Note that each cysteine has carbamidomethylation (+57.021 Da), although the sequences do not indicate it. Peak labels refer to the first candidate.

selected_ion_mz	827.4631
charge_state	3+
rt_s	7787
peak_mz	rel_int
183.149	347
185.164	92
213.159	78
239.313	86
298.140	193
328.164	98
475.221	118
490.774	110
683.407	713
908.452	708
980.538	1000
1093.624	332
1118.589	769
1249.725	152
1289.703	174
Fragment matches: y(7) = 908.45; y(9) +PL = 1118.59; b(7) = 683.41; b(10) +PAE = 980.54; b(10)^2 = 490.77; b(11) +I = 1093.62; b(13) +VG = 1249.73; internal-IV-CO = 185.16; internal-IV = 213.16; internal-PAE = 298.14; internal-PTFE = 475.22
Proposed peptide: KGAAIEIPAEIVGLPLPTFEWTK (0.90)
Calculated monoisotopic mass: 2479.3726 Da
Precursor mass error: -2.1 ppm
Intensity explained: 86%
From protein: Titin isoform X1 (ttn.1, A0AC58GHJ4)
Protein's organism: Danio rerio
Stretches of unproven order: K1-I7, P8-E10, V12-G13, P15-L16, P17-K23

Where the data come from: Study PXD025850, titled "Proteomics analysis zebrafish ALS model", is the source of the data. The sample originates from Danio rerio. Sample conditions: material: whole larvae; time: 6 days post fertilization. Proteins were digested with trypsin. Which instrument? Q Exactive.